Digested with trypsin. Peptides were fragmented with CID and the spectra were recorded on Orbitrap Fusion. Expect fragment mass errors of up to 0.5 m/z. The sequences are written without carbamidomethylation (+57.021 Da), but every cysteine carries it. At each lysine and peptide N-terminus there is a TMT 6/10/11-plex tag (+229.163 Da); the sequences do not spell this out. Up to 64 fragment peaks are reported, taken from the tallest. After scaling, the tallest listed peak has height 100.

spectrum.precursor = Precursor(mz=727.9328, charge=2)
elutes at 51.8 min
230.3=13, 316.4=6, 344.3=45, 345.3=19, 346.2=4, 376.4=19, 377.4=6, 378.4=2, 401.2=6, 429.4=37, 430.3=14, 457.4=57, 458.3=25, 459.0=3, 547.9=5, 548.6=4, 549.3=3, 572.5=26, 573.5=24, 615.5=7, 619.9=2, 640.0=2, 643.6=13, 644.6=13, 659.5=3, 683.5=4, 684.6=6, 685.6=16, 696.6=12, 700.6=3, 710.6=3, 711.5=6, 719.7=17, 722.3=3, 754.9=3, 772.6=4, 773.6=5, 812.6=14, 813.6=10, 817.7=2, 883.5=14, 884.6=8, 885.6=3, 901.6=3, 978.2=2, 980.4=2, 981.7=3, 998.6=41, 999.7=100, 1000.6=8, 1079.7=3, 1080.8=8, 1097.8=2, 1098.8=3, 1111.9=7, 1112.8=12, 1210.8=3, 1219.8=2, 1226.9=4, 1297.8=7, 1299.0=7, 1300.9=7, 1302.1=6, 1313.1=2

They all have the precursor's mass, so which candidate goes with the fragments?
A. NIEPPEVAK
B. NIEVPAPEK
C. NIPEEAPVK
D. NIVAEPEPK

Best fit: C
Count of matched b and y ions: 8 for A, 7 for B, 14 for C and 6 for D.

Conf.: 99%
Marked peaks: b1 344.3; y1 376.4; y1 isotope 377.4; a2 429.4; b2 457.4; y3 572.5; y4 643.6; b4 683.5; prec-NH3 2+ 719.7; y5 772.6; b5 812.6; b6 883.5; y6 901.6; y7-NH3 981.7; y7 998.6; b8 1079.7